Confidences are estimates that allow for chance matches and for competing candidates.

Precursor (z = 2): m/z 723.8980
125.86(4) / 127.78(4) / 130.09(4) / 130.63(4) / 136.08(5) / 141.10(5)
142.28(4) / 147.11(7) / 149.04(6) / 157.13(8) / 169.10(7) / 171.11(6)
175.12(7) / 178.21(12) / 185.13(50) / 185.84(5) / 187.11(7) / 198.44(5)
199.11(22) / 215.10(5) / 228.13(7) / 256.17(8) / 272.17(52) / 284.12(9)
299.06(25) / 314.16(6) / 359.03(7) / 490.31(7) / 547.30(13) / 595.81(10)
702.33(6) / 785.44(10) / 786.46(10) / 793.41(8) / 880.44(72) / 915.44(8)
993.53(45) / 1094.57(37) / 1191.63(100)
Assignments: y1 +K at 147.11, y4 +VML at 490.31, y7 +TSD at 793.41, y8 +S at 880.44, y9 +L at 993.53, y10 +T at 1094.57, y11 +P at 1191.63, b2 +LA at 185.13, b3 +A at 256.17, y1-NH3 at 130.09, a2 at 157.13, int. AP-CO at 141.10, int. AP at 169.10, int. PT-CO at 171.11, int. DV-CO at 187.11, int. PT at 199.11, int. DV at 215.10
Assignment: LAAPTLSTSDVMLK - firm
Modified residues: none | Calculated mass: 1445.7800 Da | Precursor error: +1.0 ppm | Cleavages seen: 8 of 13 | Protein match: Uncharacterized protein LOC113503629 isoform X1 (LOC113503629, A0A7E5WLB1) | Protein positions: 805-818 | Order not shown by the fragments: L1-A2, T8-D10, V11-L13

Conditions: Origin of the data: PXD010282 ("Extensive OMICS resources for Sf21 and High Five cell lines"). The study covers Spodoptera frugiperda and Trichoplusia ni. The sample: strain: High Five; material: cells; extract: tryptic peptides, high pH reversed-phase prefractionated; method: MaxQuant Andromeda peak list, HCD FTMS. The protein sample was treated with trypsin for digestion. Processing: isotope clusters collapsed and converted to charge 1; other peaks left as measured.